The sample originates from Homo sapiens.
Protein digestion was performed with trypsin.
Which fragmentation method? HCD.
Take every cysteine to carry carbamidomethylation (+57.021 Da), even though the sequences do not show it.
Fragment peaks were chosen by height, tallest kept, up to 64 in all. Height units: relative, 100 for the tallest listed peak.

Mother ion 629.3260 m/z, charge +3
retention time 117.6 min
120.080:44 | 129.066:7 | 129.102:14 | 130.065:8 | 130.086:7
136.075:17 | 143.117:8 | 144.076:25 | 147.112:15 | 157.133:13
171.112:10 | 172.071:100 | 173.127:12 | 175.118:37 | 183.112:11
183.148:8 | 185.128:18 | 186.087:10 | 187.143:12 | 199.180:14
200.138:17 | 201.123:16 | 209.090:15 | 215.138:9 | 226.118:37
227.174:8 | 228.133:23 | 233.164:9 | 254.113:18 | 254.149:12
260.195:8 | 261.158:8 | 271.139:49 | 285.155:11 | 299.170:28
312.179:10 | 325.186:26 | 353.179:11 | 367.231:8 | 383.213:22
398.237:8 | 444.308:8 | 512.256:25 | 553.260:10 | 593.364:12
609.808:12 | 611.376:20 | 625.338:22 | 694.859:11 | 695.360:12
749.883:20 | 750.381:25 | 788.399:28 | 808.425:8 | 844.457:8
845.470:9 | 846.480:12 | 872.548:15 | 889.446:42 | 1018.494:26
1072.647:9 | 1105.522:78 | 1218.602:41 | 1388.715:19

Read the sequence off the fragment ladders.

Precursor record: m/z 629.3260 | charge 3+ | neutral mass 1884.956 Da.

y series, reading in from the C-terminus, initial value water plus a proton (19.018):
y1 175.118: +156.100 = R
y2 312.179: +137.061 = H
y3 383.213: +71.034 = A
y4 512.256: +129.043 = E
y5 625.338: +113.082 = L/I
y6 788.399: +163.061 = Y
y7 889.446: +101.047 = T
y8 1018.494: +129.048 = E
y9 1105.522: +87.028 = S
y10 1218.602: +113.080 = L/I
y12 1388.715: +170.113 = a mass that would fit A + V, or G + L/I
Gap from the last y ion to MH+: 497.25 = a stretch of undetermined residues

b series | from N-terminus | start H+ (1.007):
b 172.071: +171.064 = a mass that would fit G + N
b 271.139: +99.068 = V

Across the two ladders, b 271.139 to the complement of y 1388.715: 227.12 = a mass that would fit L/I + N, or Q + V

Result: <gap 171.064>V<gap 227.12><gap 170.113>LSETYLEAHR, incomplete where a mass is shown. L stands for leucine or isoleucine, which have the same mass.

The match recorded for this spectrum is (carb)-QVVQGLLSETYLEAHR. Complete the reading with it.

(carb)-Q accounts for the 171.064 gap (calc. 171.064).
VQ accounts for the 227.12 gap (calc. 227.127).
GL accounts for the 170.113 gap (calc. 170.106).
The whole peptide comes to 1884.969 Da, against 1884.956 measured.

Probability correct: 99%
Explained peaks: imm(Y) (136.075), int. GL-CO (143.117), a(1) (144.076), int. GL (171.112), b(1) (172.071), int. LS-CO (173.127), y(1) (175.118), int. LS-H2O (183.112), int. QG (186.087), int. LL-CO (199.180), int. VQ-CO (200.138), int. LS (201.123), int. LL (227.174), int. VQ (228.133), b(2)-NH3 (254.113), b(2) (271.139), int. VQG (285.155), int. QGL (299.170), y(2) (312.179), b(3)-NH3 (353.179), y(3) (383.213), int. VQGL (398.237), y(4) (512.256), y(9)^2 (553.260), y(10)^2 (609.808), y(5) (625.338), y(12)^2 (694.859), y(12)^2 M+1 (695.360), y(13)-H2O^2 (749.883), y(13)-NH3^2 (750.381), y(6) (788.399), y(14)^2 (808.425), y(7) (889.446), y(8) (1018.494), y(9) (1105.522), y(10) (1218.602), y(12) (1388.715)